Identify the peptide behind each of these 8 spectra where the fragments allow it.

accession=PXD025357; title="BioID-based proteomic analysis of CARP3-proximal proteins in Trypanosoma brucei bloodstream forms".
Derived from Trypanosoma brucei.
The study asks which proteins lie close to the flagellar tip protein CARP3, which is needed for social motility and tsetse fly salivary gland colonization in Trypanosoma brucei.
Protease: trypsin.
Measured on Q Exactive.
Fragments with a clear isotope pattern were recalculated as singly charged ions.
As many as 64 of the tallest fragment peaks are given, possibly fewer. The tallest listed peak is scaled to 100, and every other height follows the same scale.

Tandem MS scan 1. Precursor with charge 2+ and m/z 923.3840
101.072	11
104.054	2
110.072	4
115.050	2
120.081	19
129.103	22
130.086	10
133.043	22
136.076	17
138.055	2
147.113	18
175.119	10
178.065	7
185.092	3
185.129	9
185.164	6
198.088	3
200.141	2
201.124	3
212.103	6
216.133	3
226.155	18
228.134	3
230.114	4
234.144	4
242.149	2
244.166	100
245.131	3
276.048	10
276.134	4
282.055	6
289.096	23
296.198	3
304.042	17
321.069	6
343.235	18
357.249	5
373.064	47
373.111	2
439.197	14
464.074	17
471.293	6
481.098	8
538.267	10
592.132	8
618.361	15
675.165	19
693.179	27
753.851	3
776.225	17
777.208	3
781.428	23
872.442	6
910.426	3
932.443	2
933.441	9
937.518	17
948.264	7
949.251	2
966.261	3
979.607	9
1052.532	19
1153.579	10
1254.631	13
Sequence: C(pyrocam)C(cam)C(cam)QTTDGVYFQVPK
Conf.: probable, 90%
Theoretical neutral mass: 1844.7532 Da
Bond coverage: 12 of 14
Species: Trypanosoma brucei
Neutral mass: 1844.753 Da
Fragment ions: 101.072: immonium Q, 120.081: immonium F, 129.103: y1-H2O+, 130.086: y1-NH3+, 133.043: immonium C(cam), 136.076: immonium Y, 147.113: y1+, 200.141: int. QV-CO, 212.103: int. QT-H2O, 226.155: y2-H2O+, 228.134: int. QV, 230.114: int. QT, 244.166: y2+, 276.048: a2+, 276.134: int. FQ, 289.096: int. C(cam)Q, 304.042: b2+, 321.069: int. C(cam)C(cam), 343.235: y3+, 439.197: int. YFQ, 464.074: b3+, 471.293: y4+, 538.267: int. VYFQ, 592.132: b4+, 618.361: y5+, 675.165: b5-H2O+, 693.179: b5+, 776.225: b6-H2O+, 777.208: b6-NH3+, 781.428: y6+, 937.518: y8+, 948.264: b8-H2O+, 949.251: b8-NH3+, 1052.532: y9+, 1153.579: y10+, 1254.631: y11+

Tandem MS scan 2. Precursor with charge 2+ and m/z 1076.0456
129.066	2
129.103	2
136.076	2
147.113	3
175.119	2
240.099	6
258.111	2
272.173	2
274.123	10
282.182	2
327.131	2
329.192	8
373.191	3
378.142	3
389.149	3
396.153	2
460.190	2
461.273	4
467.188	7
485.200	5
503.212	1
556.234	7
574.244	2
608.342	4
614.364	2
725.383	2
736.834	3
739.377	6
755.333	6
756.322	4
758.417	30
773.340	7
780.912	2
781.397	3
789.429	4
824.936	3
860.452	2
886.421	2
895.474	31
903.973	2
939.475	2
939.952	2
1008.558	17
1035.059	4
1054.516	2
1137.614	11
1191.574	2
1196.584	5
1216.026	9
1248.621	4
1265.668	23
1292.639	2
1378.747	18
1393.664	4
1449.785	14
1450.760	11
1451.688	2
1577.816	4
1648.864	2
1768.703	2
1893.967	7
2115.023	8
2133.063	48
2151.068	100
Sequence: EQSSAAQAIQELHGSTALGPR
Conf.: secure, 99%
Theoretical neutral mass: 2150.0716 Da
Bond coverage: 16 of 20
Species: Trypanosoma brucei
Neutral mass: 2150.077 Da
Fragment ions: 175.119: y1+, 240.099: b2-H2O+, 258.111: b2+, 272.173: y2+, 327.131: b3-H2O+, 329.192: y3+, 485.200: b5-H2O+, 503.212: b5+, 556.234: b6-H2O+, 574.244: b6+, 614.364: y6+, 725.383: y14++, 755.333: b8-H2O+, 756.322: b8-NH3+, 758.417: y8+, 773.340: b8+, 780.912: y15-NH3++, 789.429: y15++, 824.936: y16++, 860.452: y17++, 886.421: b9+, 895.474: y9+, 903.973: y18++, 1008.558: y10+, 1137.614: y11+, 1248.621: y12-NH3+, 1265.668: y12+, 1378.747: y13+, 1393.664: b13+, 1449.785: y14+, 1577.816: y15+, 1648.864: y16+, 1893.967: y19+, 2151.068: precursor+

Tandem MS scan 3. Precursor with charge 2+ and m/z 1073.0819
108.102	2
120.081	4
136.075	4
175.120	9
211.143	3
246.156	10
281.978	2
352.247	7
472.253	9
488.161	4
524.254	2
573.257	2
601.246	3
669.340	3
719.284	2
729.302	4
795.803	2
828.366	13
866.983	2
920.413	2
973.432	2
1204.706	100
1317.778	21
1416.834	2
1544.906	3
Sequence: N(deam)GEDALQVLPPLLNVVPEAR
Conf.: probable, 85%
Theoretical neutral mass: 2144.1477 Da
Bond coverage: 8 of 19
Species: Trypanosoma brucei
Neutral mass: 2144.149 Da
Fragment ions: 175.120: y1+, 211.143: int. LP, 246.156: y2+, 472.253: y4+, 488.161: b5+, 601.246: b6+, 729.302: b7+, 828.366: b8+, 1204.706: y11+, 1317.778: y12+, 1416.834: y13+, 1544.906: y14+

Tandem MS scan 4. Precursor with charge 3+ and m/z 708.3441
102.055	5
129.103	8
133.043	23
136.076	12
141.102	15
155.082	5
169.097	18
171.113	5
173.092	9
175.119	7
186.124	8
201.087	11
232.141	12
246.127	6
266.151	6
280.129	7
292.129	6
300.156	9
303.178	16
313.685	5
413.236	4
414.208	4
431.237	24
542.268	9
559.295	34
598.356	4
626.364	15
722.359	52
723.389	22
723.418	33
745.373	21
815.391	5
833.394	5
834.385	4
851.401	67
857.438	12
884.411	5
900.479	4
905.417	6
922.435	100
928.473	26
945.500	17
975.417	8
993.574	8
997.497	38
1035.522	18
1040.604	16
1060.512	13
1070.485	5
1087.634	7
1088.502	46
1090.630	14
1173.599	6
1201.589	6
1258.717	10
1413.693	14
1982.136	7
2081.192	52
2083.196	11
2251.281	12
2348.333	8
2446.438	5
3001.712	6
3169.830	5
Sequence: IGELK(cam)SGDAC(cam)IAEYQQAGR
Conf.: favoured, 70%
Neutral mass: 2122.010 Da
Fragment ions: 102.055: immonium E, 133.043: immonium C(cam), 136.076: immonium Y, 171.113: b2+, 173.092: int. AE-CO, 175.119: y1+, 201.087: int. AE, 232.141: y2+, 292.129: int. YQ, 300.156: b3+, 303.178: y3+, 413.236: b4+, 414.208: y4-NH3+, 431.237: y4+, 542.268: y5-NH3+, 559.295: y5+, 598.356: b5+, 722.359: y6+, 833.394: y7-H2O+, 851.401: y7+, 857.438: b8+, 900.479: a9+, 905.417: y8-NH3+, 922.435: y8+, 928.473: b9+, 1035.522: y9+, 1060.512: a10+, 1070.485: b10-H2O+, 1088.502: b10+, 1173.599: a11+, 1201.589: b11+

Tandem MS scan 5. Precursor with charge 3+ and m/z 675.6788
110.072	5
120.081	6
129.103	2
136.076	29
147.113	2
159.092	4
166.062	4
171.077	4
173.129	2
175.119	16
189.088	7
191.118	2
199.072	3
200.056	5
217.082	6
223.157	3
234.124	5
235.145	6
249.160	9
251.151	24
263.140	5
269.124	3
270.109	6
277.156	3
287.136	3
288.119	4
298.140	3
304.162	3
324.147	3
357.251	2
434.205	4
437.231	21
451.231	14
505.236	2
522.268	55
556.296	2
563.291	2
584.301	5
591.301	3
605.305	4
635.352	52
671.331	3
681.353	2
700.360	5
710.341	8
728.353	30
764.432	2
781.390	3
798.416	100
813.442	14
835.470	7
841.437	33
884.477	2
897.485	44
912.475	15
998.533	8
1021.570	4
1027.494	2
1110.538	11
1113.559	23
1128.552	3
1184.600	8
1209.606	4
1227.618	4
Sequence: LHWFSGIAN(deam)TVYIAFER
Conf.: secure, 99%
Theoretical neutral mass: 2024.0156 Da
Bond coverage: 15 of 16
Species: Trypanosoma brucei
Neutral mass: 2024.015 Da
Fragment ions: 110.072: immonium H, 120.081: immonium F, 136.076: immonium Y, 159.092: immonium W, 175.119: y1+, 189.088: int. N(deam)T-CO, 199.072: int. N(deam)T-H2O, 217.082: int. N(deam)T, 223.157: a2+, 235.145: int. VY-CO, 249.160: int. YI-CO, 251.151: b2+, 263.140: int. VY, 270.109: int. AN(deam)T-H2O, 277.156: int. YI, 287.136: y2-NH3+, 288.119: int. AN(deam)T, 304.162: y2+, 324.147: int. HW, 434.205: y3-NH3+, 437.231: b3+, 451.231: y3+, 505.236: y4-NH3+, 522.268: y4+, 584.301: b4+, 605.305: b11-H2O++, 635.352: y5+, 671.331: b5+, 700.360: a6+, 710.341: b6-H2O+, 728.353: b6+, 781.390: y6-NH3+, 798.416: y6+, 813.442: a7+, 841.437: b7+, 884.477: a8+, 897.485: y7+, 912.475: b8+, 998.533: y8+, 1027.494: b9+, 1110.538: b10-H2O+, 1113.559: y9+, 1128.552: b10+, 1184.600: y10+, 1209.606: b11-H2O+, 1227.618: b11+

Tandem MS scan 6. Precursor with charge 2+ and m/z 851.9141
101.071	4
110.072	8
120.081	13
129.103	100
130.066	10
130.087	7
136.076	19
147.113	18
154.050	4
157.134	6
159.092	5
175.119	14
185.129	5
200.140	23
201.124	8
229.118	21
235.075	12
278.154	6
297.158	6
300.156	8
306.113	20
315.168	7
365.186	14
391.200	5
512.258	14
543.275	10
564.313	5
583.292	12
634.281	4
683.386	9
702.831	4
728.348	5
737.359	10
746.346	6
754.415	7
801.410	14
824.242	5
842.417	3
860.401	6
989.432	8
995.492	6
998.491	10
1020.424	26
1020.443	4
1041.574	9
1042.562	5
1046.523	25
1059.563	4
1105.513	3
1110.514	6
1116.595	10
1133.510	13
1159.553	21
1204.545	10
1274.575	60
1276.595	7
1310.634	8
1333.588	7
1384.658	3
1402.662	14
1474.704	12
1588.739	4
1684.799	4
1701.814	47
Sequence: IDAKN(deam)GLENYAFSMK via the M+1 peak
Conf.: probable, 90%
Theoretical neutral mass: 1700.8080 Da
Bond coverage: 13 of 14
Neutral mass: 1701.814 Da (M+1 peak)
Fragment ions: 120.081: immonium F, 129.103: y1-H2O+, 130.087: y1-NH3+, 136.076: immonium Y, 147.113: y1+, 201.124: a2+, 229.118: b2+, 278.154: y2+, 300.156: b3+, 315.168: int. DAK, 365.186: y3+, 512.258: y4+, 543.275: b5+, 583.292: y5+, 728.348: y6-H2O+, 737.359: y13++, 746.346: y6+, 842.417: b8+, 860.401: y7+, 989.432: y8+, 1159.553: y10+, 1274.575: y11+, 1384.658: y12-H2O+, 1402.662: y12+, 1588.739: y14+, 1701.814: precursor+

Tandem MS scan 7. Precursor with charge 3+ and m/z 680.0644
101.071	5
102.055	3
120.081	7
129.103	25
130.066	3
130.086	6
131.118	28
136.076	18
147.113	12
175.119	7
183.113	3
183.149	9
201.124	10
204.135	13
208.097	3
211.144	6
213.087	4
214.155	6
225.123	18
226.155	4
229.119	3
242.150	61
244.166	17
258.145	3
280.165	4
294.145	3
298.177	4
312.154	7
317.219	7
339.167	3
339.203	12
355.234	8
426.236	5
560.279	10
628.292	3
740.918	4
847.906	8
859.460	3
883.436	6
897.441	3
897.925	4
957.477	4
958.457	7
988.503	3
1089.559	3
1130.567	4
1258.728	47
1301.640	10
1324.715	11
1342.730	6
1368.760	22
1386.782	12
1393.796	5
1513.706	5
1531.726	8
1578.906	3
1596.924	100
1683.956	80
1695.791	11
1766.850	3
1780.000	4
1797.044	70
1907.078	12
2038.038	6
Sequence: LQLSPIQPK(cam)RPAATYLGK
Conf.: outside chance, 30%
Neutral mass: 2037.171 Da
Fragment ions: 101.071: immonium Q, 129.103: y1-H2O+, 130.086: y1-NH3+, 136.076: immonium Y, 147.113: y1+, 183.113: int. LS-H2O, 183.149: int. PI-CO, 201.124: int. LS, 204.135: y2+, 211.144: int. PI, 214.155: a2+, 225.123: b2-NH3+, 242.150: b2+, 280.165: int. LSP-H2O, 298.177: int. LSP, 317.219: y3+, 339.203: int. PIQ, 355.234: b3+, 426.236: int. QLSP, 1258.728: y11+, 1386.782: y12+, 1578.906: y14-H2O+, 1596.924: y14+, 1683.956: y15+, 1780.000: y16-NH3+, 1797.044: y16+, 1907.078: y17-H2O+

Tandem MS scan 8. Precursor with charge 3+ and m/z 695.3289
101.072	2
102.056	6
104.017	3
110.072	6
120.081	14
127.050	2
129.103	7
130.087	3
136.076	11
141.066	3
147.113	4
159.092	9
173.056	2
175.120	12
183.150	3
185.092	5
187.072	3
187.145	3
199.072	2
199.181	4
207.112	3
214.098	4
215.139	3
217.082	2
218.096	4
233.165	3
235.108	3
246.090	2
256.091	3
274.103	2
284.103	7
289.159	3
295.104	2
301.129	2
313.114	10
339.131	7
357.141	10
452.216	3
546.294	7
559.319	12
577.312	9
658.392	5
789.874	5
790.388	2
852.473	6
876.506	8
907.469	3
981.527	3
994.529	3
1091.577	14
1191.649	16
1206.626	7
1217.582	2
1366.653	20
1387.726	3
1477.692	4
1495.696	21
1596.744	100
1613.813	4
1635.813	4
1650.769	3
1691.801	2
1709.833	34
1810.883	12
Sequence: GDTTITEC(cam)SGADVVE(me)GFRR
Conf.: uncertain, 45%
Could also be: GDTTITEC(cam)SGADVVEGFR(me)R (outside chance, 35%)
Positional isomers that this scan does not fully resolve.
Species: Trypanosoma brucei
Neutral mass: 2082.965 Da
Fragment ions (best match): 102.056: immonium E, 120.081: immonium F, 173.056: b2+, 175.120: y1+, 187.072: int. AD, 187.145: int. TI-CO, 199.072: int. DT-H2O, 215.139: int. TI, 217.082: int. DT, 256.091: b3-H2O+, 274.103: b3+, 357.141: b4-H2O+, 789.874: y14-H2O++, 876.506: y7+, 1206.626: y11+, 1366.653: y12+, 1477.692: y13-H2O+, 1495.696: y13+, 1596.744: y14+, 1709.833: y15+, 1810.883: y16+